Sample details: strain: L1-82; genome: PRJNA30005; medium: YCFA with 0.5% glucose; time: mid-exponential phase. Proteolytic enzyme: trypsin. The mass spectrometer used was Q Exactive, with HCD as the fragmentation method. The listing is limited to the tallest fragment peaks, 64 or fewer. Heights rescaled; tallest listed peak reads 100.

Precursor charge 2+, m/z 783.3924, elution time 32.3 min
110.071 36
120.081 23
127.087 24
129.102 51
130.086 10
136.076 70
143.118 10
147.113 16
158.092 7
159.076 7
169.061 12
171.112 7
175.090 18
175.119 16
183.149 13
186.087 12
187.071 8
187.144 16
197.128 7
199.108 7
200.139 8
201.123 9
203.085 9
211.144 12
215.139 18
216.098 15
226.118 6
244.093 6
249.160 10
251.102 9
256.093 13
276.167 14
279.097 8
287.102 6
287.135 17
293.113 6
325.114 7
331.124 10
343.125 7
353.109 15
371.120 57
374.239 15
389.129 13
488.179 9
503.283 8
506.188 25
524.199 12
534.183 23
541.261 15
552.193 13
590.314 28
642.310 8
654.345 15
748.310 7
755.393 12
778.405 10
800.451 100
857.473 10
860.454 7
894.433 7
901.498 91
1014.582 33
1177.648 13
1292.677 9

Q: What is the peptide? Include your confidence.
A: EGSDYITPISENIK
Confidence in the match: secure, 99%
Lower-ranked matches: none close

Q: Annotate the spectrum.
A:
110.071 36 ?
120.081 23 ?
127.087 24 ?
129.102 51 y1-H2O
130.086 10 y1-NH3
136.076 70 immonium Y
143.118 10 ?
147.113 16 y1
158.092 7 ?
159.076 7 a2
169.061 12 b2-H2O
171.112 7 int(TP-CO)
175.090 18 ?
175.119 16 ?
183.149 13 int(PI-CO)
186.087 12 ?
187.071 8 b2
187.144 16 int(IT-CO)
197.128 7 int(IT-H2O)
199.108 7 int(TP)
200.139 8 ?
201.123 9 int(IS)
203.085 9 ?
211.144 12 int(PI)
215.139 18 int(IT)
216.098 15 int(EN-CO)
226.118 6 ?
244.093 6 int(EN)
249.160 10 ?
251.102 9 int(DY-CO)
256.093 13 b3-H2O
276.167 14 ?
279.097 8 int(DY)
287.102 6 ?
287.135 17 ?
293.113 6 ?
325.114 7 ?
331.124 10 int(SEN)
343.125 7 ?
353.109 15 ?
371.120 57 b4-H2O
374.239 15 y3
389.129 13 b4
488.179 9 ?
503.283 8 y4
506.188 25 ?
524.199 12 a5
534.183 23 b5-H2O
541.261 15 int(PISEN)
552.193 13 b5
590.314 28 y5
642.310 8 ?
654.345 15 int(PISENI)
748.310 7 b7-H2O
755.393 12 ?
778.405 10 ?
800.451 100 y7
857.473 10 ?
860.454 7 ?
894.433 7 ?
901.498 91 y8
1014.582 33 y9
1177.648 13 y10
1292.677 9 y11

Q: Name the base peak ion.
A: The peak at m/z 800.451 comes from y7, that is, the last 7 residues (PISENIK), charge 1+.

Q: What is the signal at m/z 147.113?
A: m/z 147.113, ion y1, the last residue (K), charge 1+.

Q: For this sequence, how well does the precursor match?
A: The calculated m/z is 783.3883, so the error is +5.2 ppm.